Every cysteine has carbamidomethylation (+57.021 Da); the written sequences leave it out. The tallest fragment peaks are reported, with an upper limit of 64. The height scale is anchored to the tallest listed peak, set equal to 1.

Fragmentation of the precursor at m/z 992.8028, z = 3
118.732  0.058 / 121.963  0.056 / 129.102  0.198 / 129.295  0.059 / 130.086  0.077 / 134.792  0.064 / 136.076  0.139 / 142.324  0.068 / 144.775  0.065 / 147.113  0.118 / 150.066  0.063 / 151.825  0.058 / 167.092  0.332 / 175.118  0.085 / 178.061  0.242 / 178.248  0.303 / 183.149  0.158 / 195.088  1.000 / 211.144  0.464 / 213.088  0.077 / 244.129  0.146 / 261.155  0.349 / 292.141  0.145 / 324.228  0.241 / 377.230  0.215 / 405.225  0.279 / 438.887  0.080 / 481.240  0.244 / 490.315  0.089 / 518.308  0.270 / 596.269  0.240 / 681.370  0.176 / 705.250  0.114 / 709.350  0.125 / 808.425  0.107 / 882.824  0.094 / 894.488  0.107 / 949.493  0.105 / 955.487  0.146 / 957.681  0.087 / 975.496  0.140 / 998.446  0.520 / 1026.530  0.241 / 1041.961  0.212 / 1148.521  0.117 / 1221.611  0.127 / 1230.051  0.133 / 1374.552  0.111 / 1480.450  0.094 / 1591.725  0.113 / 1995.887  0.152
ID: GHPLIYGGVSPGSM(diox)GQDAGHAFVIDGYNK
Reliability: more likely than not, 80%
Peaks accounted for: 147.113 -> y(1), 261.155 -> y(2), 481.240 -> y(4), 596.269 -> y(5), 709.350 -> y(6), 808.425 -> y(7), 955.487 -> y(8), 1026.530 -> y(9), 1995.887 -> y(19), 998.446 -> y(19)(2+), 1041.961 -> y(20)(2+), 1148.521 -> y(23)(2+), 1230.051 -> y(24)(2+), 195.088 -> b(2), 292.141 -> b(3), 405.225 -> b(4), 518.308 -> b(5), 681.370 -> b(6), 894.488 -> b(9), 129.102 -> y(1)-18, 130.086 -> y(1)-17, 244.129 -> y(2)-17, 167.092 -> a(2), 377.230 -> a(4), 490.315 -> a(5), 183.149 -> internal PL-28, 211.144 -> internal PL, 324.228 -> internal PLI, 136.076 -> Y immonium

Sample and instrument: Taxonomy: Prevotella intermedia ATCC 25611 = DSM 20706. Sample conditions: strain: ATCC 25611. The sample was digested using trypsin. Instrument for these spectra: Orbitrap Fusion Lumos.